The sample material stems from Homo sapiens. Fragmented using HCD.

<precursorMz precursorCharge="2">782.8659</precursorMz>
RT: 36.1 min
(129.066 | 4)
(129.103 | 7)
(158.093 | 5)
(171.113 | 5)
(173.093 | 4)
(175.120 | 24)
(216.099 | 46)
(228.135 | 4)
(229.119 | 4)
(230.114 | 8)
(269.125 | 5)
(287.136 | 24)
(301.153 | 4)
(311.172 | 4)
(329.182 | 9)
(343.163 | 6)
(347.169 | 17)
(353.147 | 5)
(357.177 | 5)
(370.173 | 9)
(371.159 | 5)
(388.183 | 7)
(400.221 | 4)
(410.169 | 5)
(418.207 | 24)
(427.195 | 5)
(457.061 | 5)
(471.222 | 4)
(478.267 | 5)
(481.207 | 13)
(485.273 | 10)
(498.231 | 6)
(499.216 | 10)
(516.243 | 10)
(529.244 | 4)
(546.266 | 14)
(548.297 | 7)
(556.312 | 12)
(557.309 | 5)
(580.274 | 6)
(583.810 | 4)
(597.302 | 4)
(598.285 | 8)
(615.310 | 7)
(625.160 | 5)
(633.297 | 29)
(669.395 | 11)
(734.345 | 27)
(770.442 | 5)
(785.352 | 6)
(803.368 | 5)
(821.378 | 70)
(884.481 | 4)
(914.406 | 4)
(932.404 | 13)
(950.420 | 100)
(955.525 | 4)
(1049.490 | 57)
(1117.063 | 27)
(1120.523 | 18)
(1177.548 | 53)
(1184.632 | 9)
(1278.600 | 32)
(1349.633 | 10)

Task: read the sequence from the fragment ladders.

The 2+ precursor at m/z 782.8659 corresponds to a neutral mass of 1563.717 Da.

We read the y series from the C-terminus, starting from water plus a proton (19.018):
y1 175.120: +156.102 = R
y3 347.169: +172.049 = possibly D + G
y4 418.207: +71.038 = A
y5 546.266: +128.059 = Q
y6 633.297: +87.031 = S
y7 734.345: +101.048 = T
y8 821.378: +87.033 = S
y9 950.420: +129.042 = E
y10 1049.490: +99.070 = V
y11 1120.523: +71.033 = A
y12 1177.548: +57.025 = G
y13 1278.600: +101.052 = T
y14 1349.633: +71.033 = A
The gap from the last y ion to the whole peptide (MH+) is 215.09, which corresponds to possibly N + T, or Q + S

b ions in order from the N-terminus, measured from a proton (1.007):
b2 216.099: +215.092 = possibly N + T, or Q + S
b3 287.136: +71.037 = A
b4 388.183: +101.047 = T
b 516.243: +128.060 = possibly Q, or A + G
b 615.310: +99.067 = V

These singly charged ions give only part of the sequence: <gap 215.092>ATGAVESTSQA<gap 172.049>R.

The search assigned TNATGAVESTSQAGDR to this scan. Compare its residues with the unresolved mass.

TN weighs 215.091, for the gap of 215.092.
GD weighs 172.048, for the gap of 172.049.
Calculated mass 1563.712 Da; observed 1563.717 Da.

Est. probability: 99%
Fragment ions: 129.066: int GA; 158.093: y1-NH3+; 171.113: int AV; 173.093: int AT; 175.120: y1+; 216.099: b2+; 228.135: int GAV; 229.119: int VE; 230.114: int ATG; 269.125: b3-H2O+; 287.136: b3+; 301.153: int ATGA; 329.182: int TGAV; 347.169: y3+; 357.177: int GAVE; 370.173: b4-H2O+; 371.159: b4-NH3+; 388.183: b4+; 418.207: y4+; 427.195: b5-H2O+; 498.231: b6-H2O+; 499.216: b6-NH3+; 516.243: b6+; 529.244: y5-NH3+; 546.266: y5+; 580.274: y12-H2O++; 597.302: b7-H2O+; 598.285: b7-NH3+; 615.310: b7+; 633.297: y6+; 734.345: y7+; 803.368: y8-H2O+; 821.378: y8+; 932.404: y9-H2O+; 950.420: y9+; 1049.490: y10+; 1120.523: y11+; 1177.548: y12+; 1278.600: y13+; 1349.633: y14+